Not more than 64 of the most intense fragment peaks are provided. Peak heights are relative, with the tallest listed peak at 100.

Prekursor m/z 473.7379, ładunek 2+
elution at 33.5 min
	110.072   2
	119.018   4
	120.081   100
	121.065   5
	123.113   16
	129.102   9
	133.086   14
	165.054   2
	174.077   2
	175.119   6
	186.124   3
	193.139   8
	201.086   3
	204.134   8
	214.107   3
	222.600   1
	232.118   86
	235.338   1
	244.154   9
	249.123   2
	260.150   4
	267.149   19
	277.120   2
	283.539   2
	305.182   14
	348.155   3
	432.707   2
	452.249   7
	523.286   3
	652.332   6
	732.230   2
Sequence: FFEAFTGK (0.99)
Chemical formula: C47H63N9O12 | Intensity explained: 52% | Cleavages seen: 5 of 7 | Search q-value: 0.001 | Protein match: Radical SAM core domain-containing protein (PF1454, Q8U0X7) | Taxon: Pyrococcus furiosus | Observed mass: 945.461 Da | Stretches of unproven order: G7-K8
Explained peaks: F immonium 120.081 | y1-H2O 129.102 | y2-H2O 186.124 | internal EA 201.086 | y2 204.134 | internal FT 249.123 | a2 267.149 | internal FE 277.120 | y3 305.182 | internal FEA 348.155 | y4 452.249 | y5 523.286 | y6 652.332

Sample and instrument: Derived from Pyrococcus furiosus. Recorded for this sample: material: His-tag affinity eluate from cell lysate; genotype: His-tagged rpoD (RNA polymerase subunit D); treatment: pulldown bait: His-tagged RNA polymerase; time: 12 hours growth; medium: half-strength SME with yeast extract, peptone, pyruvate; setting: 95 °C, anaerobic. Digestion protease: trypsin. MS instrument: Q Exactive HF.